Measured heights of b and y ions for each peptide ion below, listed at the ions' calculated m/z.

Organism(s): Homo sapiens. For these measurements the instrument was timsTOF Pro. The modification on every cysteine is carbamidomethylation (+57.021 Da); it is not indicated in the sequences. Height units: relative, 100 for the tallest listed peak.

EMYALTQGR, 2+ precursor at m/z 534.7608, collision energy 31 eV
360.199 55 y3+
461.247 77 y4+
574.331 52 y5+
645.368 69 y6+
808.431 100 y7+

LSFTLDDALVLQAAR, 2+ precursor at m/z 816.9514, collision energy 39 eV
317.193 71 y3+
449.239 69 b4+
558.336 52 y5+
562.324 82 b5+
657.404 76 y6+
677.350 100 b6+
770.488 96 y7+
792.377 46 b7+
841.525 43 y8+
863.415 58 b8+
956.552 45 y9+
1071.579 76 y10+
1075.567 34 b10+
1184.663 56 y11+
1285.711 31 y12+

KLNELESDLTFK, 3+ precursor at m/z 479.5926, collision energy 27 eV
198.118 24 y3++
242.186 48 b2+
294.181 44 y2+
356.229 45 b3+
395.229 50 y3+
485.272 100 b4+
508.313 26 y4+
598.296 41 y10++
598.356 91 b5+
623.340 61 y5+
710.372 91 y6+
727.398 64 b6+
839.415 26 y7+
929.457 45 b8+
952.499 22 y8+

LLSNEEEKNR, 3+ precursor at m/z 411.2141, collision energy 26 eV
289.162 53 y2+
402.696 88 y6++
417.257 64 y3+
503.233 41 y8++
546.299 59 y4+
559.775 41 y9++
675.342 41 y5+
804.385 100 y6+
918.428 35 y7+
1005.460 69 y8+

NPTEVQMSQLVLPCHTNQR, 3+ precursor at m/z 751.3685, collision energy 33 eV
313.151 100 b3+
417.220 61 y3+
442.193 31 b4+
456.709 90 y7++
513.251 52 y8++
518.268 5 y4+
541.262 40 b5+
619.327 59 y10++
655.327 58 y5+
669.320 50 b6+
726.872 58 y12++
792.393 38 y13++
800.361 11 b7+
815.358 52 y6+
856.422 65 y14++
887.393 38 b8+
905.956 81 y15++
912.410 47 y7+
918.443 39 b16++
970.477 29 y16++
1015.451 5 b9+
1021.001 56 y17++
1025.495 39 y8+
1039.493 73 b18++
1124.563 38 y9+
1227.604 52 b11+
1340.688 18 b12+
1452.738 38 y12+

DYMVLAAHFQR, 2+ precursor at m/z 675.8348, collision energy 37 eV
410.138 41 b3+
587.305 7 y4+
693.328 100 b6+
729.379 65 y6+
842.463 74 y7+
901.424 67 b8+
941.532 76 y8+
1072.572 8 y9+

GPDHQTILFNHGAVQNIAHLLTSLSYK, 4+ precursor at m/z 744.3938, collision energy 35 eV
407.167 57 b4+
531.303 30 y9++
535.226 55 b5+
597.324 41 y5+
630.810 57 b11++
636.274 53 b6+
659.320 81 b12++
694.839 60 b13++
698.372 43 y6+
744.373 96 b14++
744.414 76 y13++
749.358 47 b7+
808.402 53 b15++
811.456 55 y7+
857.978 68 y16++
862.442 47 b8+
865.424 83 b16++
921.966 60 b17++
924.540 60 y8+
957.484 43 b18++
983.529 25 y18++
1026.014 38 b19++
1061.599 100 y9+
1123.553 49 b10+
1132.636 45 y10+

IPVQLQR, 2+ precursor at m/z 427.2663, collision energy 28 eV
303.178 37 y2+
416.262 41 y3+
438.271 47 b4+
544.320 75 y4+
643.389 80 y5+
740.441 100 y6+

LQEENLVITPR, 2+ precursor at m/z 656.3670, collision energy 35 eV
242.150 35 b2+
272.172 53 y2+
371.193 40 b3+
373.219 26 y3+
486.303 93 y4+
500.235 29 b4+
585.372 98 y5+
614.278 57 b5+
698.456 37 y6+
727.362 33 b6+
812.499 62 y7+
826.430 20 b7+
939.515 18 b8+
941.541 61 y8+
1040.562 28 b9+
1070.584 100 y9+
1198.643 18 y10+

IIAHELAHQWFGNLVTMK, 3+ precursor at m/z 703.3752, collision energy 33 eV
379.201 62 y3+
478.269 62 y4+
507.280 71 b9++
591.353 58 y5+
673.854 52 b11++
677.398 46 b6+
680.845 60 y11++
705.396 40 y6+
716.364 55 y12++
748.435 38 b7+
762.418 75 y7+
815.928 42 b14++
837.427 56 y14++
885.494 45 b8+
909.486 44 y8+
941.475 100 y16++
1095.566 7 y9+
1223.624 29 y10+
1360.683 50 y11+

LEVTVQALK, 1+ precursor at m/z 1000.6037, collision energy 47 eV
342.202 100 b3+
443.250 90 b4+
542.318 7 b5+
670.377 57 b6+
741.414 54 b7+
758.477 64 y7+